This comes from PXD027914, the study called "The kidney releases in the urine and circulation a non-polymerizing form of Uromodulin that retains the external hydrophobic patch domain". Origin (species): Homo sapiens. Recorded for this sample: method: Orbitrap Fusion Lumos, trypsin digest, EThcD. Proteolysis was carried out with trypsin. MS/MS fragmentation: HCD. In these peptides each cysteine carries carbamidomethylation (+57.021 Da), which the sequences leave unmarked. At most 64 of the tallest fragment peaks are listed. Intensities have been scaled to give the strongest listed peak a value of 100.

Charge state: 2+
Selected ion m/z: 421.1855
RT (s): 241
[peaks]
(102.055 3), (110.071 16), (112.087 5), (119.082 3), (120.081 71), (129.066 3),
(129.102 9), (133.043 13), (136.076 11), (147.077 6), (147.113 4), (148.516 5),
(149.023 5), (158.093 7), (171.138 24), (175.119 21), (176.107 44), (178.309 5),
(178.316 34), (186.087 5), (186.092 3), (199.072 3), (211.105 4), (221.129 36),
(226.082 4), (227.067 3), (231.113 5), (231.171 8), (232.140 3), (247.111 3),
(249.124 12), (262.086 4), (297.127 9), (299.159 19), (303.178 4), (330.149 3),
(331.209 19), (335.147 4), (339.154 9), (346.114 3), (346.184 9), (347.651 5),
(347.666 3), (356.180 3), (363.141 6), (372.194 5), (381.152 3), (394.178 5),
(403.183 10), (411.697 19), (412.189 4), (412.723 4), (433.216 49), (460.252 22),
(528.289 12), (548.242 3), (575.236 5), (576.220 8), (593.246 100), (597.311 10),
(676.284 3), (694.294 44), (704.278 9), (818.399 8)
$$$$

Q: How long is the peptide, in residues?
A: A total of 7 residues.

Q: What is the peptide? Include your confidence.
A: FTCSNGR
Reliability: 0.99
Other candidates: n/a

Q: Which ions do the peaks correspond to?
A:
| m/z | ion |
|---|---|
| 175.119 | y1 |
| 232.140 | y2 |
| 346.184 | y3 |
| 433.216 | y4 |
| 593.246 | y5 |
| 297.127 | y5²⁺ |
| 694.294 | y6 |
| 347.651 | y6²⁺ |
| 249.124 | b2 |
| 158.093 | y1-NH3 |
| 575.236 | y5-H2O |
| 576.220 | y5-NH3 |
| 676.284 | y6-H2O |
| 231.113 | b2-H2O |
| 221.129 | a2 |
| 262.086 | internal-TC |
| 112.087 | R-NH3 immonium |
| 120.081 | F immonium |
| 133.043 | C(cam) immonium |

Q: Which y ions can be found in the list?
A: y1, y2, y3, y4, y5 and y6.

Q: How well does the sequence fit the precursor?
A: The error is +1.9 ppm relative to the theoretical m/z of 421.1847.

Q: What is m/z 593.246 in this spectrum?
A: That peak, m/z 593.246, is y5: the last 5 residues (CSNGR), charge 1+.